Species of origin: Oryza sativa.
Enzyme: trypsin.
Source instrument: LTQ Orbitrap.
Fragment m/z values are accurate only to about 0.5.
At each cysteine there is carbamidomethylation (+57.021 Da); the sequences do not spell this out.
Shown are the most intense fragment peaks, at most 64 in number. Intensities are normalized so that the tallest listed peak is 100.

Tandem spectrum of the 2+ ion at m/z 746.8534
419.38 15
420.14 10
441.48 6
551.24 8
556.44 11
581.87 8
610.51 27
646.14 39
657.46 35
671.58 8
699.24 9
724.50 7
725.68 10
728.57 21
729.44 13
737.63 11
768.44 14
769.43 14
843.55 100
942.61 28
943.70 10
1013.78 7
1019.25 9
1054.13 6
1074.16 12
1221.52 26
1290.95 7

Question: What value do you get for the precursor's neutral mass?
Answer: First m/z − 1.00728, then × 2: 1491.692 Da.

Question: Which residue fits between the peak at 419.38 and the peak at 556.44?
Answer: The interval measures 137.06 and matches histidine (H), residue mass 137.06.

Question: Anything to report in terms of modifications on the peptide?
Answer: No reportable modification.

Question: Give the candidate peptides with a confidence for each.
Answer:
  AMAGGYVGETHFPR, confident

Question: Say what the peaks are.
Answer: 419.38 (y3+), 551.24 (b6+), 556.44 (y4+), 581.87 (y10++), 610.51 (y11++), 646.14 (y12++), 657.46 (y5+), 768.44 (y6-H2O+), 769.43 (y6-NH3+), 843.55 (y7+), 942.61 (y8+), 943.70 (y8+ iso1), 1221.52 (b12+)